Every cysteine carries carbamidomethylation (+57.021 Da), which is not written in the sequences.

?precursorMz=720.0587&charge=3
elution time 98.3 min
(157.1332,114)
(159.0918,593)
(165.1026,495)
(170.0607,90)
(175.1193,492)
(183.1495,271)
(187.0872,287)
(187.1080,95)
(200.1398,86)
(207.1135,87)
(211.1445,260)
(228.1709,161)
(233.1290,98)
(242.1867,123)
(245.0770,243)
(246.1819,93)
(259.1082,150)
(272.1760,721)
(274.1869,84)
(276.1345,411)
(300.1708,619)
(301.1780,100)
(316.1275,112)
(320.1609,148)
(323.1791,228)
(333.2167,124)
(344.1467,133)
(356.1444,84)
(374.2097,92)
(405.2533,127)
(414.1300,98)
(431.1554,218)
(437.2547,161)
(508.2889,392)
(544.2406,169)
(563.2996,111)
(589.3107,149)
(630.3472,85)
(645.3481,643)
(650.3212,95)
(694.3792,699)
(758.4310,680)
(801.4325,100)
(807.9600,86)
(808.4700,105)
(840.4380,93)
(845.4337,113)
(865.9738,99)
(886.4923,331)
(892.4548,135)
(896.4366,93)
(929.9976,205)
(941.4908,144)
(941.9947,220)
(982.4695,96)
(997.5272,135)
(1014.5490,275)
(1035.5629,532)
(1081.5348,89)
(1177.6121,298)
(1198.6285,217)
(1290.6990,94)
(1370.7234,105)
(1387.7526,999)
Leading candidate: LWEDVKPLYQQLHAYVR
Confidence in the match: 0.90
Molecular formula: C102H152N26O26
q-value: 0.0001
Species: Bombyx mori
Observed mass: 2157.154 Da
Stretches of unproven order: L1-W2, E3-D4, V5-K6
Assignments:
159.0918  imm(W)
175.1193  y1
183.1495  internal PL-28
211.1445  internal PL
228.1709  internal VK
245.0770  internal ED
272.1760  a2
274.1869  y2
300.1708  b2
316.1275  internal WE
323.1791  y5^2
344.1467  internal EDV
374.2097  internal PLY
431.1554  internal WED
437.2547  y3
508.2889  y4
544.2406  b4
589.3107  y9^2
645.3481  y5
694.3792  y11^2
758.4310  y6
807.9600  y13^2
886.4923  y7
929.9976  y15^2
997.5272  y8-17
1014.5490  y8
1177.6121  y9
1290.6990  y10
1370.7234  y11-17
1387.7526  y11
Apparently also in the isolation window: IKYPENFFLLR, 2+, precursor 720.41. Ions: b2 242.1867, b3 405.2533, b7 892.4548, y8 1035.5629, y9 1198.6285

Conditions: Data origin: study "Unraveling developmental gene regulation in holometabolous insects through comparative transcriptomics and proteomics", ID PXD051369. The biological material was derived from Bombyx mori. Conditions of this sample: material: whole animal; time: egg, freshly laid (white); stage: egg. Enzymatic digestion was performed using trypsin. Instrument = Orbitrap Exploris 480; fragmentation = HCD.